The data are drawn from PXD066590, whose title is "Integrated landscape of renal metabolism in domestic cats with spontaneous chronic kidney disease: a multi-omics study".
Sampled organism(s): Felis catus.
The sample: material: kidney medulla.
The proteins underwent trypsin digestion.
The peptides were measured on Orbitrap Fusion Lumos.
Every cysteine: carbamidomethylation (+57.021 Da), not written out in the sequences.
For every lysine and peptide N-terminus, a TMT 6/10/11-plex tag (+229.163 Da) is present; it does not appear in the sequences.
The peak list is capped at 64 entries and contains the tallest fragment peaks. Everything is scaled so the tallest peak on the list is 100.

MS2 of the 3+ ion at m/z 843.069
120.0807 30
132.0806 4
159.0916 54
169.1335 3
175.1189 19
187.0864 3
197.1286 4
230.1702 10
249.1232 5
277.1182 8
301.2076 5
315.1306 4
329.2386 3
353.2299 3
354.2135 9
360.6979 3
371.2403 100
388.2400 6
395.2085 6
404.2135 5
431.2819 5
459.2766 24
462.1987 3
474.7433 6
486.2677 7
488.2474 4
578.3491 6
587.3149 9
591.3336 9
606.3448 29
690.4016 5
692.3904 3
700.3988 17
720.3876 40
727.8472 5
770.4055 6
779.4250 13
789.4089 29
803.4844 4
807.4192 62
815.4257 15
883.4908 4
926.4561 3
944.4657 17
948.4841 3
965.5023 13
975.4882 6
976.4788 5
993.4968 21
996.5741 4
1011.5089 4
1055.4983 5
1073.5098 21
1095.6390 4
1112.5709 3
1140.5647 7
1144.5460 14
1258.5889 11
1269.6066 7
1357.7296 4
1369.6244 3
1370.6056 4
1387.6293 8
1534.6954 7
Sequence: ASAFNSWFENAEEDLTDPVR (99%)
Formula: C109[13C]4H164N27[15N]O38
Protein: Spectrin alpha, non-erythrocytic 1 (SPTAN1, A0ABI8AFI9)
Position in protein: 2105-2124
Species: Felis catus
Observed mass: 2526.185 Da
Residues whose order the peaks leave open: P18-V19
Identified fragments: [(120.0807, "imm. F"), (159.0916, "imm. W"), (169.1335, "int PV-CO"), (175.1189, "y1"), (197.1286, "int PV"), (230.1702, "whole tag"), (249.1232, "int FE-CO"), (277.1182, "int FE"), (301.2076, "b1"), (315.1306, "int ENA"), (353.2299, "y3-H2O"), (354.2135, "y3-NH3"), (371.2403, "y3"), (388.2400, "b2"), (431.2819, "a3"), (459.2766, "b3"), (462.1987, "int FENA"), (486.2677, "y4"), (578.3491, "a4"), (587.3149, "y5"), (606.3448, "b4"), (692.3904, "a5"), (700.3988, "y6"), (720.3876, "b5"), (779.4250, "a6"), (789.4089, "b6-H2O"), (807.4192, "b6"), (815.4257, "y7"), (926.4561, "y8-H2O"), (944.4657, "y8"), (965.5023, "a7"), (975.4882, "b7-H2O"), (976.4788, "b7-NH3"), (993.4968, "b7"), (1055.4983, "y9-H2O"), (1073.5098, "y9"), (1112.5709, "a8"), (1140.5647, "b8"), (1144.5460, "y10"), (1258.5889, "y11"), (1269.6066, "b9"), (1369.6244, "y12-H2O"), (1370.6056, "y12-NH3"), (1387.6293, "y12"), (1534.6954, "y13")]